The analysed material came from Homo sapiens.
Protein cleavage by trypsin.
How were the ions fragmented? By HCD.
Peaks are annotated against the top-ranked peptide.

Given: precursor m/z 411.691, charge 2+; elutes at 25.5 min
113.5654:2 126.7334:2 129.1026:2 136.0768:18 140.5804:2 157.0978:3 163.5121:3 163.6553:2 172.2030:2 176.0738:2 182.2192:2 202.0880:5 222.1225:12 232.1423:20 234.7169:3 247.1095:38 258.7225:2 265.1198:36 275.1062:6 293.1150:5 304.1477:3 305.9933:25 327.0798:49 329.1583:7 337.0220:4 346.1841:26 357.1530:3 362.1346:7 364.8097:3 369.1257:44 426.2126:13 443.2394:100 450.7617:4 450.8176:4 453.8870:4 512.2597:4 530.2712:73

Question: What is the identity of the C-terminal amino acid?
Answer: Arginine (R)

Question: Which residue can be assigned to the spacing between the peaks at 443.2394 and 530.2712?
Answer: Difference 87.0318, in line with serine (S) (residue mass 87.0320).

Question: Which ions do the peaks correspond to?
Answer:
* 232.1423 = y2+
* 346.1841 = y3+
* 443.2394 = y4+
* 222.1225 = y4++
* 530.2712 = y5+
* 293.1150 = b2+
* 329.1583 = y3-NH3+
* 426.2126 = y4-NH3+
* 512.2597 = y5-H2O+
* 275.1062 = b2-H2O+
* 362.1346 = b3-H2O+
* 265.1198 = a2+
* 136.0768 = immonium Y

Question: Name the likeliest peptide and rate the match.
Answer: EYSPNGR (very high, 98%)

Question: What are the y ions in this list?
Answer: y2, y3, y4 and y5.

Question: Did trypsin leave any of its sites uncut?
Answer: Zero.

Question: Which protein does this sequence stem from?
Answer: Uncharacterized protein C11orf42 (C11orf42, Q8N5U0), residues 99 to 105.